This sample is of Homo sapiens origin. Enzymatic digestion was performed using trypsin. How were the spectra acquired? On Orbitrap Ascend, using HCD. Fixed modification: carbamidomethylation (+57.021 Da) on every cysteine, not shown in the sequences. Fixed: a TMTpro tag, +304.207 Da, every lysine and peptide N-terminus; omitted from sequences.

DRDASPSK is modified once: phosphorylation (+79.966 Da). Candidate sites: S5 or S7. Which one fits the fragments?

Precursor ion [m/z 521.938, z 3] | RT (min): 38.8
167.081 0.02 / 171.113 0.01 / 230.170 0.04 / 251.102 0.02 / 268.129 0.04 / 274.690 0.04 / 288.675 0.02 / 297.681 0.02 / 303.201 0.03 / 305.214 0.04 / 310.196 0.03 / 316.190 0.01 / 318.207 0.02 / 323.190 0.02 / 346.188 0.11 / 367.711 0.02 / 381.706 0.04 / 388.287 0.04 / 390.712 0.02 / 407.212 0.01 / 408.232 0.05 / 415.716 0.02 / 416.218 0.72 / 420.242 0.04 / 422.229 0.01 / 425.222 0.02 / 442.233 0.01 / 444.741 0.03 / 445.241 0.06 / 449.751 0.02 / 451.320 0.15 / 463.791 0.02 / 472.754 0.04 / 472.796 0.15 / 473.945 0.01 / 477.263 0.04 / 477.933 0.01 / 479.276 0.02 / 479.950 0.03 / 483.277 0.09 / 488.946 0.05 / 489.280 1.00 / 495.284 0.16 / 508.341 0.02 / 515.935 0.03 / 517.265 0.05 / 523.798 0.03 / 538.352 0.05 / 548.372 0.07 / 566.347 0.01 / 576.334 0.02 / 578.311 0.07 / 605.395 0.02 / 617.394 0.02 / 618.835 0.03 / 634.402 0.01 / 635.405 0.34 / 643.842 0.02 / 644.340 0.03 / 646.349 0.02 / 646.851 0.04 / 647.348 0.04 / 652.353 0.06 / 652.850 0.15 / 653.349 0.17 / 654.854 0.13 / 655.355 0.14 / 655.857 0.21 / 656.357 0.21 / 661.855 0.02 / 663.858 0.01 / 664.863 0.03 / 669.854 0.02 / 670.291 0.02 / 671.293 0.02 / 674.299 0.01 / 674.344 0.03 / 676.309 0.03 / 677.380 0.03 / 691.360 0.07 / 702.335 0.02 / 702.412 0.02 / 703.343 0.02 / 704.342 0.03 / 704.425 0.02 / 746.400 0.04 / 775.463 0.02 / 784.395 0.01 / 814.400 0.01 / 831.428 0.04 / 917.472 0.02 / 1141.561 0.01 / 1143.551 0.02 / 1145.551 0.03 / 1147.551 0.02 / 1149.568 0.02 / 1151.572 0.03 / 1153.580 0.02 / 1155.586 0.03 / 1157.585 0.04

The ion evidence from y3^2 at 318.207, y2 at 538.352 and y3 at 635.405 matches a modified S5 and not a modification on S7. Position of the modification: S5. Written out: DRDAS(+79.97)PSK.

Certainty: high, 99%
Explained peaks: 451.320 [y1], 538.352 [y2], 635.405 [y3], 318.207 [y3^2], 420.242 [b1], 288.675 [b2^2], 346.188 [b3^2], 381.706 [b4^2], 617.394 [y3-H2O], 704.425 [y4-H3PO4], 784.395 [y4-H2O], 775.463 [y5-H3PO4], 523.798 [y7-H3PO4^2], 674.344 [b3-NH3], 831.428 [b5-H3PO4], 416.218 [b5-H3PO4^2], 489.280 [precursor-H3PO4^3], 515.935 [precursor-H2O^3], 305.214 [cleaved tag]